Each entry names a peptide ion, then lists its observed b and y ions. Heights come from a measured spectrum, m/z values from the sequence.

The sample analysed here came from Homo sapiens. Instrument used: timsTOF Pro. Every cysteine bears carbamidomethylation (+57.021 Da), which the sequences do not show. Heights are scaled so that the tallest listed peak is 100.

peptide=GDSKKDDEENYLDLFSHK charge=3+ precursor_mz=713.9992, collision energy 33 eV
284.172	20	y2
316.182	21	y5++
371.204	58	y3
373.695	19	y6++
388.183	30	b4
430.237	22	y7++
502.712	29	b9++
511.769	26	y8++
516.278	21	b5
518.272	80	y4
559.733	100	b10++
568.790	23	y9++
631.305	12	b6
631.356	43	y5
633.312	17	y10++
641.265	35	b11++
697.807	33	b12++
697.833	26	y11++
746.332	23	b7
746.383	79	y6
755.321	17	b13++
755.346	14	y12++
811.863	15	b14++
812.860	25	y13++
859.467	49	y7
875.374	11	b8
876.907	24	y14++
885.397	22	b15++
928.913	10	b16++
940.955	14	y15++
984.471	32	y16++
997.442	10	b17++
1004.417	22	b9
1022.531	15	y8
1118.460	10	b10
1136.573	11	y9
1265.616	11	y10
1281.523	11	b11
1394.607	10	b12

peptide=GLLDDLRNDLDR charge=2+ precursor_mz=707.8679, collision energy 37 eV
284.197	31	b3
290.146	29	y2
399.224	17	b4
403.230	100	y3
514.251	17	b5
518.257	37	y4
627.335	20	b6
632.300	63	y5
783.436	21	b7
788.401	13	y6
897.479	12	b8
1012.506	34	b9
1125.590	21	b10
1131.539	17	y9
1240.617	22	b11

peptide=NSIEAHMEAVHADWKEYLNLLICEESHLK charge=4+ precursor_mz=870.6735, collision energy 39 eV
260.197	35	y2
315.166	21	b3
392.176	37	b7++
397.256	19	y3
444.209	10	b4
451.705	51	y7++
484.288	38	y4
492.216	64	b9++
508.247	88	y8++
515.246	31	b5
564.790	81	y9++
610.280	93	b11++
613.330	50	y5
621.332	100	y10++
645.798	45	b12++
652.305	49	b6
678.353	12	y11++
703.312	50	b13++
734.895	44	y12++
742.373	29	y6
783.345	78	b7
796.352	56	b14++
860.399	39	b15++
880.948	45	y14++
902.404	75	y7
912.388	44	b8
983.425	33	b9
1006.452	26	b17++
1015.488	44	y8
1038.035	99	y16++
1062.994	9	b18++
1082.494	26	b10
1095.549	94	y17++
1120.016	45	b19++
1128.572	35	y9
1131.067	58	y18++
1176.557	38	b20++
1199.597	9	y19++
1233.099	82	b21++
1241.656	9	y10
1289.642	28	b22++
1355.699	14	y11

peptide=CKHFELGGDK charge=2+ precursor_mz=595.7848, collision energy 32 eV
289.133	58	b2
376.183	29	y4
426.192	46	b3
489.267	100	y5
573.260	64	b4
765.378	86	y7
872.408	82	b7
902.437	78	y8

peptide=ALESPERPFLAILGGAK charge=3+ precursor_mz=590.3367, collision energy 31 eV
275.171	20	y3
315.203	90	y7++
445.277	100	y5
445.279	55	y9++
558.361	26	y6
606.325	52	b11++
629.398	21	y7
636.377	23	y12++
719.409	86	b13++
728.420	10	y14++
792.941	81	y15++